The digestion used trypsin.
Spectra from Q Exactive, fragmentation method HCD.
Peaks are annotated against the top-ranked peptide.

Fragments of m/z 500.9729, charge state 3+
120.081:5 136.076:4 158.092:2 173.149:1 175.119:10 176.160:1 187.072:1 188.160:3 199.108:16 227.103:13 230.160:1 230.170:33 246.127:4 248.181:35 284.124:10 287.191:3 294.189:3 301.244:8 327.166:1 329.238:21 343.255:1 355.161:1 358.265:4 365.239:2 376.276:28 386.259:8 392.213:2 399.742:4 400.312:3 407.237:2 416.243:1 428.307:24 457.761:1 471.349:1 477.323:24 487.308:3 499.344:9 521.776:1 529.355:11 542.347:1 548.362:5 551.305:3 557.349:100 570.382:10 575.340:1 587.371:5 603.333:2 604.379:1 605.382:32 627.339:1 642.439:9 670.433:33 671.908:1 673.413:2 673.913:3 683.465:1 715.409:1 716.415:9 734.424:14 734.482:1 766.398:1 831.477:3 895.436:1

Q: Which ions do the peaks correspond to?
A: 376.276 y1 +K[TMT6plex], 477.323 y2 +T, 548.362 y3 +A, 605.382 y4 +G, 734.424 y5 +E, 831.477 y6 +P, 416.243 y6^2, 329.238 b1 +[TMT6plex]-V, 428.307 b2 +V, 557.349 b3 +E, 670.433 b4 +I, 358.265 y1-H2O, 230.160 y2-H2O^2, 587.371 y4-H2O, 294.189 y4-H2O^2, 716.415 y5-H2O, 407.237 y6-H2O^2, 301.244 a1, 400.312 a2, 529.355 a3, 642.439 a4, 187.072 int EG, 199.108 int PE-CO, 227.103 int PE, 284.124 int PEG, 355.161 int PEGA, 230.170 tag ion

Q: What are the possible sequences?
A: [TMT6plex]-VVEIPEGATK[TMT6plex] (firm)